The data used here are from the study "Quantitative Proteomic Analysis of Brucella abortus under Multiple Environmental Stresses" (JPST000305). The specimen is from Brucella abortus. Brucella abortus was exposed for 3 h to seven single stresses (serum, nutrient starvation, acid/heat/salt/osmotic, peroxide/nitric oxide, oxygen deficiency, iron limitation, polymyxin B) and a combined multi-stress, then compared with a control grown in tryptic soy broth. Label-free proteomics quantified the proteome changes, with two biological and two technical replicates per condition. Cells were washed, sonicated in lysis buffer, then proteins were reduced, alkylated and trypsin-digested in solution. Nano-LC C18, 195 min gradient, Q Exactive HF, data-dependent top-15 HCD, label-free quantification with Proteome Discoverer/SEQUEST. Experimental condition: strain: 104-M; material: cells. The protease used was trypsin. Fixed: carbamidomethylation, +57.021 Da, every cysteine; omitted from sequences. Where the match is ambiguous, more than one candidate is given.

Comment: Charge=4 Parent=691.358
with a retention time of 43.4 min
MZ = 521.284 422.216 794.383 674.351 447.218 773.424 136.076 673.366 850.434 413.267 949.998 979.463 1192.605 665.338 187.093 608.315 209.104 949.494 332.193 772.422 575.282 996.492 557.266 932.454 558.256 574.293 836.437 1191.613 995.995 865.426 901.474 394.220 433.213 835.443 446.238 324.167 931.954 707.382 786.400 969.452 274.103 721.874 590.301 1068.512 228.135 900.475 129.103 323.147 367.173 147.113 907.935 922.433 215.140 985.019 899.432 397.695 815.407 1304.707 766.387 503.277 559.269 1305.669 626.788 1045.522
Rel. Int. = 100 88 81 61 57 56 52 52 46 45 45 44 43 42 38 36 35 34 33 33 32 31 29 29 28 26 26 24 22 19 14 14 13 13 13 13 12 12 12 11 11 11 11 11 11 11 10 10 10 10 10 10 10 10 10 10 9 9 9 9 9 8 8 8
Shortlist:
1) HANVVSGEAGGITQHIGAYQVVQNGQK (prob. 0.99)
Matched intensity: 66% | Bonds covered: 20 of 26 | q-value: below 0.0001 | Measured neutral mass: 2761.403 Da | Order not shown by the fragments: H1-A2, I12-H15, G17-A18, G25-Q26
Labelled peaks:
b5 521.284
b4 422.216
b8 794.383
immonium Y 136.076
y6 673.366
b18²⁺ 850.434
y18²⁺ iso1 949.998
b11 979.463
b7 665.338
b6 608.315
b2 209.104
y18²⁺ 949.494
y3 332.193
y7 772.422
b20²⁺ iso1 996.492
y5-NH3 557.266
y5 574.293
y11 1191.613
b20²⁺ 995.995
b9 865.426
a4 394.220
b9²⁺ 433.213
y4 446.238
b7-H2O²⁺ 324.167
b19²⁺ 931.954
b16²⁺ 786.400
internal SGE 274.103
b6-H2O 590.301
internal QV 228.135
y1-H2O 129.103
b3 323.147
internal TQH 367.173
y1 147.113
b10 922.433
internal IT 215.140
y19²⁺ 985.019
b8²⁺ 397.695
y12 1304.707
a8 766.387
b5-H2O 503.277
b21²⁺ 1045.522